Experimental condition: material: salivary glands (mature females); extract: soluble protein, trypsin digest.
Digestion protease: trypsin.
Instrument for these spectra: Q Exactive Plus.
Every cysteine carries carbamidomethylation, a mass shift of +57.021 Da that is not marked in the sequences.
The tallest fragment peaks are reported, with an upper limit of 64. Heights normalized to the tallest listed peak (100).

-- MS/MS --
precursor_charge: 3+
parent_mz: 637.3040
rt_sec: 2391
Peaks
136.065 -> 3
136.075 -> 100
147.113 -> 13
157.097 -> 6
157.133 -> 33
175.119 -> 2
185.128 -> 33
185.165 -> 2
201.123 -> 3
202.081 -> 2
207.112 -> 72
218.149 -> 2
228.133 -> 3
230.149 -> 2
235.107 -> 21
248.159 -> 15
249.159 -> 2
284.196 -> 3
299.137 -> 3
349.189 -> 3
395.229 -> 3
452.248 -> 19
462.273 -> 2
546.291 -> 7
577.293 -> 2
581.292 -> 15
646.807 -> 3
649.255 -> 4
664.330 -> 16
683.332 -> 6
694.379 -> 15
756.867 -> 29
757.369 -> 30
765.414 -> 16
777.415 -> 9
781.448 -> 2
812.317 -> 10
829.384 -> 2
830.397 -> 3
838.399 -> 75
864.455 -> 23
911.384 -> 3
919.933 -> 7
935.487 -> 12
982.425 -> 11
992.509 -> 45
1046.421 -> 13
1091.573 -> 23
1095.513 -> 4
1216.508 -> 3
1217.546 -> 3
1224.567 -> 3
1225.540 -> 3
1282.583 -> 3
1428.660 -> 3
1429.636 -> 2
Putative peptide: AYYFDRDDVALEGFTK, probability 0.99
PTMs: none
Molecular formula: C88H124N20O28
Monoisotopic mass: 1908.8894 Da
Precursor mass error: +0.4 ppm
Share of listed intensity explained: 69%
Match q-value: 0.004
Peptide ends: one end was not made by the enzyme
Residues whose order the peaks leave open: D5-D8
Matched peaks: y1 at 147.113, y2 at 248.159, y3 at 395.229, y4 at 452.248, y5 at 581.292, y6 at 694.379, y7 at 765.414, y12++ at 683.332, y13++ at 756.867, y14++ at 838.399, y15++ at 919.933, b2 at 235.107, b8 at 1046.421, y2-H2O at 230.149, y14-H2O++ at 829.384, a2 at 207.112, int(AL-CO) at 157.133, int(AL) at 185.128, int(VAL) at 284.196, imm(Y) at 136.075, y13++ isotope at 757.369